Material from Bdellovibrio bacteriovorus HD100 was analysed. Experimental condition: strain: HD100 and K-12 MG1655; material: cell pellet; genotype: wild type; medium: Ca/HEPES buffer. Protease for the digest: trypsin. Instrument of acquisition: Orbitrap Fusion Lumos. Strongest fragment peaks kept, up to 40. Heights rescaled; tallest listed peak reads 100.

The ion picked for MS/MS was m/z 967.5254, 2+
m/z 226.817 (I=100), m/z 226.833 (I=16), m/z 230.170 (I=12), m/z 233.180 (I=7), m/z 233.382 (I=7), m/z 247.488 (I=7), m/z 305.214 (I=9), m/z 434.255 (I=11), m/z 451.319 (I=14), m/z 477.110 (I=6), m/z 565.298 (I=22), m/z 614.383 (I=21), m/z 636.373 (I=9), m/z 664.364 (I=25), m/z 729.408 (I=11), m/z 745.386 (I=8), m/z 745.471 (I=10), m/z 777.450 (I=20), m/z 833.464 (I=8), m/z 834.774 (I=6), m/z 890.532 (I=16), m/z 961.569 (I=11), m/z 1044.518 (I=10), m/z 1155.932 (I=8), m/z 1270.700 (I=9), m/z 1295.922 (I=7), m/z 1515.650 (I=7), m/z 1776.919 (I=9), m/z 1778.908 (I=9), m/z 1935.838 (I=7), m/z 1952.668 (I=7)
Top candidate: (tmtpro)-EMVLLAEDDYK(tmtpro)
Estimated confidence: high
Also possible: none close
Mods: a TMTpro tag on the N-terminus and a TMTpro tag on K11
Elemental formula: C74[13C]14H142N14[15N]4O27S
Error: -0.1 ppm
Backbone bonds with an ion: 9 of 10
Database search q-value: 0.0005
Protein: Nucleotide-binding protein Bd0338 (Bd0338, Q6MQW5)
Location: 45-55
Taxon: Bdellovibrio bacteriovorus
What each peak is: whole tag at 305.21, b(1) at 434.26, y(1) at 451.32, b(2) at 565.30, y(2) at 614.38, a(3) at 636.37, b(3) at 664.36, y(3) at 729.41, b(4) at 777.45, b(5) at 890.53, b(6) at 961.57, y(6) at 1044.52